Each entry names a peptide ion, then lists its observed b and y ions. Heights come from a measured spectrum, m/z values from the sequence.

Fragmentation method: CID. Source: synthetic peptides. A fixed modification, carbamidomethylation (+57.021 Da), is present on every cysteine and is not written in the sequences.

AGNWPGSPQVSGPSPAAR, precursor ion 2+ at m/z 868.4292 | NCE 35
414.246 0.07 (y4) | 429.188 0.12 (b4) | 526.241 0.02 (b5) | 533.786 0.02 (y11++) | 583.262 0.02 (b6) |
598.331 0.08 (y6) | 654.339 1.00 (y14++) | 655.352 0.30 (y7) | 670.294 0.19 (b7) | 742.384 0.35 (y8) |
747.378 0.36 (y15++) | 767.347 0.03 (b8) | 804.400 0.05 (y16++) | 832.911 0.01 (y17++) | 841.453 0.09 (y9) |
895.406 0.02 (b9) | 969.511 0.01 (y10) | 994.474 0.11 (b10) | 1066.564 0.64 (y11) | 1081.506 0.08 (b11) |
1138.528 0.03 (b12) | 1153.596 0.07 (y12) | 1210.617 0.09 (y13) | 1307.670 0.97 (y14) | 1322.612 0.04 (b14) |
1490.702 0.01 (b16) | 1561.739 0.05 (b17)

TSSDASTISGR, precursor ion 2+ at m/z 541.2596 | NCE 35
175.119 0.02 (y1) | 189.087 0.16 (b2) | 232.140 0.15 (y2) | 276.119 0.01 (b3) | 319.172 0.57 (y3) |
391.146 0.15 (b4) | 432.257 0.35 (y4) | 447.220 0.16 (y9++) | 462.183 0.24 (b5) | 490.736 0.06 (y10++) |
533.304 0.41 (y5) | 549.215 0.03 (b6) | 620.336 1.00 (y6) | 650.263 0.08 (b7) | 691.373 0.37 (y7) |
763.347 0.17 (b8) | 806.400 0.27 (y8) | 850.379 0.08 (b9) | 893.432 0.95 (y9) | 980.464 0.03 (y10)

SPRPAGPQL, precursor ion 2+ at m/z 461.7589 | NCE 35
332.182 0.07 (b7++) | 341.193 0.27 (b3) | 357.213 0.06 (y3) | 396.212 1.00 (b8++) | 414.235 0.04 (y4) |
418.243 0.02 (y8++) | 509.283 0.07 (b5) | 566.305 0.13 (b6) | 582.325 0.09 (y6) | 663.357 0.02 (b7) |
738.426 0.01 (y7) | 791.416 0.06 (b8)

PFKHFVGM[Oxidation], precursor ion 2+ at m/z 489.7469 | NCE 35
166.053 0.38 (y1) | 223.075 0.76 (y2) | 245.128 0.44 (b2) | 303.639 0.03 (y5++) | 322.143 0.29 (y3) |
329.179 0.02 (b5++) | 367.686 0.06 (y6++) | 373.223 0.50 (b3) | 378.713 0.40 (b6++) | 407.224 0.38 (b7++) |
441.221 0.51 (y7++) | 469.212 0.41 (y4) | 510.282 0.07 (b4) | 606.270 0.78 (y5) | 657.351 0.33 (b5) |
734.365 1.00 (y6) | 756.419 0.93 (b6) | 813.441 0.38 (b7) | 881.434 0.32 (y7)

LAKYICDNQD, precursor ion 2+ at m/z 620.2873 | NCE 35
262.103 0.06 (y2) | 295.189 0.02 (b5++) | 313.223 0.08 (b3) | 376.146 0.08 (y3) | 432.718 0.02 (b7++) |
476.287 0.15 (b4) | 489.739 0.08 (b8++) | 491.173 0.12 (y4) | 528.227 0.04 (y8++) | 553.769 0.67 (b9++) |
563.745 0.04 (y9++) | 589.371 1.00 (b5) | 651.204 0.73 (y5) | 749.401 0.40 (b6) | 764.288 0.08 (y6) |
864.428 0.25 (b7) | 927.351 0.27 (y7) | 978.471 0.21 (b8) | 1055.446 0.15 (y8)

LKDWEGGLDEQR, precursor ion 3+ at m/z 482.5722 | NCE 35
175.119 0.04 (y1) | 242.186 0.08 (b2) | 274.127 0.18 (y4++) | 303.178 0.17 (y2) | 330.669 0.18 (y5++) |
336.671 0.06 (b5++) | 357.213 0.03 (b3) | 359.180 0.09 (y6++) | 365.182 0.05 (b6++) | 387.691 0.20 (y7++) |
393.693 0.04 (b7++) | 432.220 0.32 (y3) | 450.235 0.45 (b8++) | 452.212 0.06 (y8++) | 507.748 0.16 (b9++) |
543.293 0.05 (b4) | 545.252 0.03 (y9++) | 547.247 1.00 (y4) | 572.269 0.09 (b10++) | 602.765 0.16 (y10++) |
636.299 0.04 (b11++) | 660.331 0.10 (y5) | 666.813 0.13 (y11++) | 672.335 0.18 (b5) | 717.353 0.05 (y6) |
729.357 0.06 (b6) | 774.374 0.13 (y7) | 786.378 0.15 (b7) | 899.462 0.07 (b8) | 903.417 0.02 (y8)

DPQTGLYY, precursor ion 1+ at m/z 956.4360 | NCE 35
341.146 0.01 (b3) | 442.193 0.04 (b4) | 499.215 0.04 (b5) | 515.250 0.02 (y4) | 612.299 0.53 (b6) |
616.298 0.04 (y5) | 744.356 0.04 (y6) | 775.362 1.00 (b7) | 841.409 0.04 (y7)

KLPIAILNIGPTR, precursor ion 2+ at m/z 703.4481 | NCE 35
242.186 0.06 (b2) | 339.239 0.02 (b3) | 373.219 0.11 (y3) | 430.241 0.24 (y4) | 432.289 0.02 (b8++) |
442.272 0.02 (y8++) | 452.323 0.03 (b4) | 517.342 0.02 (b10++) | 523.360 0.05 (b5) | 543.325 0.09 (y5) |
565.868 0.02 (b11++) | 582.859 1.00 (y11++) | 616.392 0.03 (b12++) | 636.444 0.08 (b6) | 639.401 0.28 (y12++) |
657.368 0.34 (y6) | 749.528 0.09 (b7) | 770.452 0.30 (y7) | 863.571 0.03 (b8) | 883.536 0.23 (y8) |
954.573 0.34 (y9) | 976.655 0.10 (b9) | 1033.677 0.07 (b10) | 1067.657 0.05 (y10) | 1164.710 0.66 (y11) |
1231.777 0.02 (b12) | 1277.794 0.05 (y12)

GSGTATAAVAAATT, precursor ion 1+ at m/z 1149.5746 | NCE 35
546.252 0.01 (b7) | 604.330 0.02 (y7) | 617.289 0.05 (b8) | 716.357 0.14 (b9) | 776.415 0.01 (y9) |
787.394 0.23 (b10) | 858.432 0.52 (b11) | 929.469 1.00 (b12) | 948.500 0.02 (y11) | 1030.516 1.00 (b13)

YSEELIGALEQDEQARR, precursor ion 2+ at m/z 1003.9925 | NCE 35
331.220 0.01 (y2) | 380.145 0.04 (b3) | 402.257 0.02 (y3) | 509.188 0.13 (b4) | 516.247 0.02 (y8++) |
530.316 0.23 (y4) | 572.789 0.04 (y9++) | 608.307 0.07 (y10++) | 622.272 0.15 (b5) | 636.818 0.20 (y11++) |
659.358 1.00 (y5) | 693.360 0.16 (y12++) | 735.356 0.10 (b6) | 749.902 0.99 (y13++) | 774.385 0.09 (y6) |
792.377 0.07 (b7) | 814.424 0.73 (y14++) | 863.415 0.21 (b8) | 878.945 0.19 (y15++) | 902.444 0.29 (y7) |
916.937 0.01 (b16++) | 922.461 0.15 (y16++) | 976.499 0.12 (b9) | 1031.486 0.04 (y8) | 1105.541 0.13 (b10) |
1144.571 0.07 (y9) | 1215.608 0.05 (y10) | 1233.600 0.04 (b11) | 1272.629 0.13 (y11) | 1348.627 0.27 (b12) |
1385.713 0.04 (y12) | 1477.669 0.03 (b13) | 1605.728 0.01 (b14) | 1832.866 0.28 (b16)

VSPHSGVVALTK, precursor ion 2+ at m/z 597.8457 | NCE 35
248.160 0.02 (y2) | 421.219 0.02 (b4) | 432.282 0.02 (y4) | 456.269 0.08 (y9++) | 504.795 1.00 (y10++) |
508.251 0.02 (b5) | 531.350 0.01 (y5) | 548.311 0.08 (y11++) | 565.273 0.02 (b6) | 687.440 0.05 (y7) |
763.410 0.01 (b8) | 774.472 0.12 (y8) | 911.531 0.04 (y9) | 947.531 0.03 (b10) | 1008.584 0.04 (y10)

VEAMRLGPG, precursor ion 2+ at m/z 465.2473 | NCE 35
173.092 0.09 (y2) | 229.118 0.43 (b2) | 230.114 0.08 (y3) | 300.155 0.09 (b3) | 343.198 0.04 (y4) |
351.192 0.05 (y7++) | 415.713 0.03 (y8++) | 427.731 0.05 (b8++) | 431.196 0.02 (b4) | 499.299 0.08 (y5) |
587.297 0.07 (b5) | 630.339 0.15 (y6) | 700.381 0.06 (b6) | 701.376 1.00 (y7) | 757.403 0.10 (b7) |
830.419 0.05 (y8)

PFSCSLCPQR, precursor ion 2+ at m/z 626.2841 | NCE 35
245.128 0.18 (b2) | 303.178 0.01 (y2) | 332.160 0.10 (b3) | 400.230 0.64 (y3) | 492.191 0.09 (b4) |
504.223 0.02 (y8++) | 560.261 0.52 (y4) | 577.758 0.05 (y9++) | 579.223 0.05 (b5) | 673.345 0.17 (y5) |
692.307 0.09 (b6) | 760.377 0.24 (y6) | 852.338 0.22 (b7) | 920.408 0.25 (y7) | 1007.440 1.00 (y8) |
1077.449 0.06 (b9) | 1154.508 0.10 (y9)